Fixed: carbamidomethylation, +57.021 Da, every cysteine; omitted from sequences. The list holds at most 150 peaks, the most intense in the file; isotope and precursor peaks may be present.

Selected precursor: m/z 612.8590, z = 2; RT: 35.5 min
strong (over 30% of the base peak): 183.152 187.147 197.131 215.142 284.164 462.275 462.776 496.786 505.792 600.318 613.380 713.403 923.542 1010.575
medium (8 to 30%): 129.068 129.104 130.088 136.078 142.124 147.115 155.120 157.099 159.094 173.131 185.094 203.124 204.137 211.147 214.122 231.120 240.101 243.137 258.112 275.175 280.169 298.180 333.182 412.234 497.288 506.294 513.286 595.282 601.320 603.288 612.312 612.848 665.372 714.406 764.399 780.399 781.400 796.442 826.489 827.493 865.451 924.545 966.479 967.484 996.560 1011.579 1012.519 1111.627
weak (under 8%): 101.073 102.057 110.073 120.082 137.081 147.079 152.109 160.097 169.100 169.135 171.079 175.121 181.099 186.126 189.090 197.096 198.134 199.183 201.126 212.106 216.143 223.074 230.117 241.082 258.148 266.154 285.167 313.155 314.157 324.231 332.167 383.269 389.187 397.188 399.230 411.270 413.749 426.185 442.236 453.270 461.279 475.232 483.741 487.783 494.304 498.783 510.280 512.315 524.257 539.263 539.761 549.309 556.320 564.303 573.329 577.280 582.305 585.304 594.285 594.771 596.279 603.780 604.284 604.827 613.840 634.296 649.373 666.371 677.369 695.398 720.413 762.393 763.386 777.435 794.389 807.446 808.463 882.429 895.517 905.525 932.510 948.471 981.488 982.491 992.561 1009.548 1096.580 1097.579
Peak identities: internal-AG-CO at 101.073, imm H at 110.073, internal-AG at 129.068, y1-H2O+ at 129.104, y1-NH3+ at 130.088, y1+ at 147.115, internal-SP-CO at 157.099, internal-TS-H2O at 171.079, internal-IS-CO at 173.131, internal-PI-CO at 183.152, internal-SP at 185.094, y2-H2O+ at 186.126, a2+ at 187.147, internal-TS at 189.090, b2-H2O+ at 197.131, b2-H2O+ iso1 at 198.134, internal-IS at 201.126, y2+ at 204.137, internal-PI at 211.147, b2+ at 215.142, b2+ iso1 at 216.143, y3-NH3+ at 258.148, y3+ at 275.175, internal-SPI-H2O at 280.169, b3-H2O+ at 284.164, b3-H2O+ iso1 at 285.167, internal-SPI at 298.180, internal-PII at 324.231, internal-STHA at 397.188, b4+ at 399.230, y4+ at 412.234, y8++ at 413.749, y9-H2O++ at 453.270, y9++ at 462.275, y9++ iso1 at 462.776, b5-H2O+ at 494.304, y10-H2O++ at 496.786, y10-H2O++ iso1 at 497.288, y10++ at 505.792, y10++ iso1 at 506.294, b5+ at 512.315, y5+ at 513.286, y11++ at 556.320, y6-H2O+ at 582.305, y6+ at 600.318, y6+ iso1 at 601.320, internal-PIISTH at 649.373, y7-H2O+ at 695.398, y7+ at 713.403, y7+ iso1 at 714.406, y8+ at 826.489, y8+ iso1 at 827.493, y9-H2O+ at 905.525, y9+ at 923.542, y9+ iso1 at 924.545, y10-H2O+ at 992.561, y10+ at 1010.575, y10+ iso1 at 1011.579, y11+ at 1111.627
Match: LTSPIISTHAGK, confident, 99%
Modifications: none; Elemental formula: C54H93N15O17; Calculated monoisotopic mass: 1223.6874 Da; Order not fixed by the main ion series: none
Probably co-isolated: VMTVGDHQLVK, 2+, precursor 613.84. Ions: b2+ at 231.120, b3+ at 332.167, b6+ at 603.288, y7+ at 796.442, y8+ at 895.517, y9+ at 996.560

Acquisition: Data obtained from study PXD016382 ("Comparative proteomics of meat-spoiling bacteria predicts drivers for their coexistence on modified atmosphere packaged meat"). The sample: material: bacterial cells; medium: meat simulation medium; time: exponential growth phase. Digest: trypsin. Instrument: Q Exactive HF-X; fragmentation: HCD.